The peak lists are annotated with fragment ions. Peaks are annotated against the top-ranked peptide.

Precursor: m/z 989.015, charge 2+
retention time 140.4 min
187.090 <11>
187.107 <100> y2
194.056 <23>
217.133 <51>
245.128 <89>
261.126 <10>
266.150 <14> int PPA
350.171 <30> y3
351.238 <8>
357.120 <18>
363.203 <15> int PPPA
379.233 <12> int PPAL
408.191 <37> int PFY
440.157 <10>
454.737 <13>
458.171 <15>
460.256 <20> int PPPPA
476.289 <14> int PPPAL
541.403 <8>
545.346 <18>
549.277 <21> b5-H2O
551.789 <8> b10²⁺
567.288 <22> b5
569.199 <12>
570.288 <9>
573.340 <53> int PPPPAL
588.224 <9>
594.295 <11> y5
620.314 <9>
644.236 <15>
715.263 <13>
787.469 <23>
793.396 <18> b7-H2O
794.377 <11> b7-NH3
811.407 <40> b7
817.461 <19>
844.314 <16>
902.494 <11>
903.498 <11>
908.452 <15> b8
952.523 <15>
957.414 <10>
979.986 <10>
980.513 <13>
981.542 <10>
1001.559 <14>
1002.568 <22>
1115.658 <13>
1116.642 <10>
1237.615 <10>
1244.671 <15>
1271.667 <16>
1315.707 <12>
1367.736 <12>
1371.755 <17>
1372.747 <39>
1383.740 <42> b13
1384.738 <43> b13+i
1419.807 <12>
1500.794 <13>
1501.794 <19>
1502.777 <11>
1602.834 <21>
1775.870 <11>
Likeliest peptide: QSHTLPFPPPPALPFYPA (confidence 90%)
Molecular formula: C98H137N21O23
Explained intensity: 41%
Bond coverage: 7 of 17
Taxon: Homo sapiens
Precursor neutral mass: 1976.015 Da

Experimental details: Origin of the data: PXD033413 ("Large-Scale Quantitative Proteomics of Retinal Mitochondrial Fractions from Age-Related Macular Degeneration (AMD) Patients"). organism=Homo sapiens. Experimental condition: material: retinal pigment epithelium, organelle-enriched fraction; clinical group: early AMD (Minnesota Grading System stage 2). The protein sample was treated with trypsin for digestion. Data were collected on Orbitrap Fusion Lumos.